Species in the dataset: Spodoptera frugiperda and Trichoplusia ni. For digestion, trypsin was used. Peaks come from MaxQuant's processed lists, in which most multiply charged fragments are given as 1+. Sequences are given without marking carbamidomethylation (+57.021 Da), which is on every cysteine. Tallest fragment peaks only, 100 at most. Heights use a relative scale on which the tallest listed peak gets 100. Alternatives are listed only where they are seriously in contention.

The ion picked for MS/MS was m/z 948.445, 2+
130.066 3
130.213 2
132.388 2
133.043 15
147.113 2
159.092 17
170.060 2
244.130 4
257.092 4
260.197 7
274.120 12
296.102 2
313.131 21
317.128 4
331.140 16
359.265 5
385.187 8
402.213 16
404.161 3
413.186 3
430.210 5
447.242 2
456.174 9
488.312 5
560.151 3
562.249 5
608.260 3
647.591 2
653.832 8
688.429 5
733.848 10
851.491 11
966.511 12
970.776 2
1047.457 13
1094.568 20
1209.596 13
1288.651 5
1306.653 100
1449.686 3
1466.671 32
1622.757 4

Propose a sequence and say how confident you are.
WSGVCPDGADYSLEVLK (99%)

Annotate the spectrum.
- y12, 1306.653
- y13, 1466.671
- b3-18, 313.131
- y10, 1094.568
- W immonium, 159.092
- b3, 331.140
- a4, 402.213
- C(cam) immonium, 133.043
- y11, 1209.596
- b2, 274.120
- y8, 966.511
- y7, 851.491
- y13^2, 733.848
- int(PDGAD), 456.174
- y12^2, 653.832
- y2, 260.197
- b4, 430.210
- y12-18, 1288.651
- y3, 359.265
- y6, 688.429
- y4, 488.312
- int(GVC), 317.128
- int(SGV), 244.130
- y15, 1622.757
- int(SGVC), 404.161
- y1, 147.113